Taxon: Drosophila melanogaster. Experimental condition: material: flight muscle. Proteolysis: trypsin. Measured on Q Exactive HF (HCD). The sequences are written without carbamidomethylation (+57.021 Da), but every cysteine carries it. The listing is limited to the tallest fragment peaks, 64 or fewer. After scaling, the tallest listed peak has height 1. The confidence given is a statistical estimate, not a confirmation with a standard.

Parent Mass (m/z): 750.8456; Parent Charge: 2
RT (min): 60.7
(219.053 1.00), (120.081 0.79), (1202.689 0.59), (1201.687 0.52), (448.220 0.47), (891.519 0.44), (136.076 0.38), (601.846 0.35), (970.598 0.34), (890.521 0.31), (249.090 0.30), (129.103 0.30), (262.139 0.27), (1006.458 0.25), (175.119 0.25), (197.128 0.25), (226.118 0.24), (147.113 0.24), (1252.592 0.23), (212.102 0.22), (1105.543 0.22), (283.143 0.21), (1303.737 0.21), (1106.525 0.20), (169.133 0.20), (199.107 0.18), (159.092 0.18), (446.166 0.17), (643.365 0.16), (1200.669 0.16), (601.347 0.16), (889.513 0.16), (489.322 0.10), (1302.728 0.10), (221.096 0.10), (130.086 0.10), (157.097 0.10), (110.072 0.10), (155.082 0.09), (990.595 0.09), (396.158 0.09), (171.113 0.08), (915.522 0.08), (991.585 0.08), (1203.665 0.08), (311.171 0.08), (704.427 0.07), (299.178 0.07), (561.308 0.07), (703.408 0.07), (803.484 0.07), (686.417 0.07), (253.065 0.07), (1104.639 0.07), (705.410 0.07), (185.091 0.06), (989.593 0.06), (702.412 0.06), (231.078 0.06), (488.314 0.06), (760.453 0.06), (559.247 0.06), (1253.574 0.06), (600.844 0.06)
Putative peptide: M(ox)TFVD(-h2o)GQYIWDK (strong)
Mods: oxidation on M1 and dehydration on D5
Formula: C70H97N15O20S
Monoisotopic mass: 1499.6755 Da
Precursor mass error: +0.8 ppm
Explained intensity: 34%
Bonds covered: 7 of 11
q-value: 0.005
Source protein: Larval serum protein 1 gamma chain (Lsp1gamma, P11997)
Taxon: Drosophila melanogaster
What each peak is:
(219.053 1.00) none, (120.081 0.79) imm(F), (1202.689 0.59) none, (1201.687 0.52) none, (448.220 0.47) y3, (891.519 0.44) none, (136.076 0.38) imm(Y), (601.846 0.35) none, (970.598 0.34) none, (890.521 0.31) none, (249.090 0.30) b2, (129.103 0.30) y1-H2O, (262.139 0.27) y2, (1006.458 0.25) y8, (175.119 0.25) none, (197.128 0.25) none, (226.118 0.24) none, (147.113 0.24) y1, (1252.592 0.23) y10, (212.102 0.22) none, (1105.543 0.22) y9, (283.143 0.21) none, (1303.737 0.21) none, (1106.525 0.20) none, (169.133 0.20) none, (199.107 0.18) none, (159.092 0.18) imm(W), (446.166 0.17) int. D(-h2o)GQY, (643.365 0.16) none, (1200.669 0.16) none, (601.347 0.16) none, (889.513 0.16) none, (489.322 0.10) none, (1302.728 0.10) none, (221.096 0.10) a2, (130.086 0.10) y1-NH3, (157.097 0.10) none, (110.072 0.10) none, (155.082 0.09) none, (990.595 0.09) none, (396.158 0.09) b3, (171.113 0.08) none, (915.522 0.08) none, (991.585 0.08) none, (1203.665 0.08) none, (311.171 0.08) none, (704.427 0.07) none, (299.178 0.07) none, (561.308 0.07) y4, (703.408 0.07) none, (803.484 0.07) none, (686.417 0.07) none, (253.065 0.07) none, (1104.639 0.07) none, (705.410 0.07) none, (185.091 0.06) b2-CH4SO, (989.593 0.06) none, (702.412 0.06) none, (231.078 0.06) b2-H2O, (488.314 0.06) none, (760.453 0.06) none, (559.247 0.06) none, (1253.574 0.06) none, (600.844 0.06) none